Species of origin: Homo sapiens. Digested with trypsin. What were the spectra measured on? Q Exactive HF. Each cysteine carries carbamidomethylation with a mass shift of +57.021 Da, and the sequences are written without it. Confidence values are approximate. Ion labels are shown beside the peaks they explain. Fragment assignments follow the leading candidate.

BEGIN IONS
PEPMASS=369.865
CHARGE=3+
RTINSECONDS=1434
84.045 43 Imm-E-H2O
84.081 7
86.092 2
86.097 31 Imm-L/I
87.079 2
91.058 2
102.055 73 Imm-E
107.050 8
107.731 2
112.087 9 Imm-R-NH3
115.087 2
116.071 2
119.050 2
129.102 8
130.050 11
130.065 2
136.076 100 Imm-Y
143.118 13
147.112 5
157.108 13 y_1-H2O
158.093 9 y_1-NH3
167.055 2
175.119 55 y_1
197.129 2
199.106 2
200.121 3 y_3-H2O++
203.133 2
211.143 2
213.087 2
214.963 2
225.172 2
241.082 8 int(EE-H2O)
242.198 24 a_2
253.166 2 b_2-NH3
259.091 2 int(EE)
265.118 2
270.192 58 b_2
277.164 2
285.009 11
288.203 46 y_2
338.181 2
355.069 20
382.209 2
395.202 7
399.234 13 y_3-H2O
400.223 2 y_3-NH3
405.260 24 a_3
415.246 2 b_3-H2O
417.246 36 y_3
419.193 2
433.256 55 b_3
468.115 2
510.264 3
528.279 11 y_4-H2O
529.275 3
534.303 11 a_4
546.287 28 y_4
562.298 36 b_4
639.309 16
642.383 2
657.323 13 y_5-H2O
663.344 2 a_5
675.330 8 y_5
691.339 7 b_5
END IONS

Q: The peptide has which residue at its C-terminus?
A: The residue is arginine (R).

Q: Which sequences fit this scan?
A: RLYEEEIR (99%)

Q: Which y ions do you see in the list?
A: y1, y2, y3, y4 and y5.

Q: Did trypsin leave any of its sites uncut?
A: Count: 1. Location: after R1.